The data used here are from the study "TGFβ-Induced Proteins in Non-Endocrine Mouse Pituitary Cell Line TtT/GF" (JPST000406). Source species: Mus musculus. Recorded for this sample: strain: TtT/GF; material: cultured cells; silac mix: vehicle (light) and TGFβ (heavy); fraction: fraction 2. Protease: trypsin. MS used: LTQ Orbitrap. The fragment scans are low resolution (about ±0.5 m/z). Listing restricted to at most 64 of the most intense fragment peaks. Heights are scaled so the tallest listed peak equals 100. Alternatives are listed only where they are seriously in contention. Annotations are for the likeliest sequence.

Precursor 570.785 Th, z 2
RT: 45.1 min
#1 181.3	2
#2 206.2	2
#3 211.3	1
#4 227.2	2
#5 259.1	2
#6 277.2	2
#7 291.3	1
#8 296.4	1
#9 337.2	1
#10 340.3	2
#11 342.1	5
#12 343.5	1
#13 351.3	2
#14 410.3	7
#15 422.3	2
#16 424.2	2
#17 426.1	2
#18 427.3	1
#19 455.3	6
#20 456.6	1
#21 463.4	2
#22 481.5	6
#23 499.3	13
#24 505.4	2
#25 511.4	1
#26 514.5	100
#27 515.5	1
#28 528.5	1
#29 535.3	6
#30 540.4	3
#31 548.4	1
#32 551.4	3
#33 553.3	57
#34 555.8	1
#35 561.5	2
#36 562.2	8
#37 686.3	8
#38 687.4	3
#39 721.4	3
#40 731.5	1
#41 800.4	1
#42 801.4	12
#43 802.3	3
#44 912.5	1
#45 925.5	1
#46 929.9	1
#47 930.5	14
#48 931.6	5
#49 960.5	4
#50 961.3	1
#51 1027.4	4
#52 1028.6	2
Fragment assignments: y8 2+ = 514.5, y7 = 930.5, y6 = 801.4, y5 = 686.3, y3 = 410.3, b4 = 455.3, y7 iso1 = 931.6, b8 = 960.5, y8 = 1027.4, y5 iso1 = 687.4, y6 iso1 = 802.3, a5 = 540.4, y8 iso1 = 1028.6, b8 iso1 = 961.3
Candidates:
1. LPEDLYNDR[Label:13C(6)]	0.99
Calculated mass: 1139.5554 Da; Intensity explained: 54%; Bond coverage: 6 of 8; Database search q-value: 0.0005; Taxon: Mus musculus